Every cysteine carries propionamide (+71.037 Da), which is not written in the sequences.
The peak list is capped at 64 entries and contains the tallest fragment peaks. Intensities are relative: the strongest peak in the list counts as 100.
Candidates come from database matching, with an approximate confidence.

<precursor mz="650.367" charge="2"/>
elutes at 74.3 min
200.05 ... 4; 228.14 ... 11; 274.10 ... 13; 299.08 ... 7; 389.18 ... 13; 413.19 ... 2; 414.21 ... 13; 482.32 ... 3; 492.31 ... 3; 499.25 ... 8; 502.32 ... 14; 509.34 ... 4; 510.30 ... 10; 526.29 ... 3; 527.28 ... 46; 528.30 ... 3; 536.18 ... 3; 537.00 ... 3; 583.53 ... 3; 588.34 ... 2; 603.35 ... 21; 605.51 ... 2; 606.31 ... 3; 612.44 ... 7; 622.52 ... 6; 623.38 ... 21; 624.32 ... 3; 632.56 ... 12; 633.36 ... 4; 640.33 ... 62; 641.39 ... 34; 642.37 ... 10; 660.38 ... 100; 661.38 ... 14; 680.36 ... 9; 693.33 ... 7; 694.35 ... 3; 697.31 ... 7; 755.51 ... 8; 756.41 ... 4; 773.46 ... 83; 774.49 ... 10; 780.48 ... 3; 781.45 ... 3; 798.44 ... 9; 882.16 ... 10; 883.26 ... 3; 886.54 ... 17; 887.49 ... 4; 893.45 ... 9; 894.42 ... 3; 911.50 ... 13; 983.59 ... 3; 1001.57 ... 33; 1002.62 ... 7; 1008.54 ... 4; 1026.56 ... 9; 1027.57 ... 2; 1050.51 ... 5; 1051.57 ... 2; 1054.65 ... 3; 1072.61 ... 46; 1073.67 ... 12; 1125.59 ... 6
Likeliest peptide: NLADIIGTLDVR
Confidence in the match: 99%
Chemical formula: C56H98N16O19; Calculated monoisotopic mass: 1298.7194 Da; Observed mass: 1298.719 Da; Residues whose order the peaks leave open: N1-L2
Annotated peaks: y2 (274.10), y3 (389.18), y4 (502.32), y5 (603.35), y6 (660.38), y7 (773.46), y8 (886.54), y9 (1001.57), y10 (1072.61), b2 (228.14), b3 (299.08), b4 (414.21), b5 (527.28), b6 (640.33), b7 (697.31), b8 (798.44), b9 (911.50), b10 (1026.56), b11 (1125.59), y7-H2O (755.51), y9-H2O (983.59), y10-H2O (1054.65), b5-H2O (509.34), b5-NH3 (510.30), b6-NH3 (623.38), b7-NH3 (680.36), b8-H2O (780.48), b9-H2O (893.45), b10-H2O (1008.54), a2 (200.05), a5 (499.25), a6 (612.44), b5 isotope (528.30), b6-NH3 isotope (624.32), y6 isotope (661.38), y7 isotope (774.49), y8 isotope (887.49), y9 isotope (1002.62), b10 isotope (1027.57), y10 isotope (1073.67)

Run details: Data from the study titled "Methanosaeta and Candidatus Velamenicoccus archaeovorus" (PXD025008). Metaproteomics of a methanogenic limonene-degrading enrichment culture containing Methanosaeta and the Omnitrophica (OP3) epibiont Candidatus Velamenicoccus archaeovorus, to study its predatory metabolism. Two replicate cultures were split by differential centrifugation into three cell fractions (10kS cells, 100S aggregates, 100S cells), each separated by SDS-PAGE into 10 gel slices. Recorded for this sample: run type: fraction series; organism: Methanosaeta and Candidatus Velamenicoccus archaeovorus (enrichment culture); material: cells; medium: methanogenic medium with limonene as carbon source; fraction: gel slice 01. Digestion was done with trypsin. The fragmentation method was CID, and the measurements were made on LTQ Orbitrap Velos. Low-resolution MS/MS; allow 0.5 m/z on fragment masses.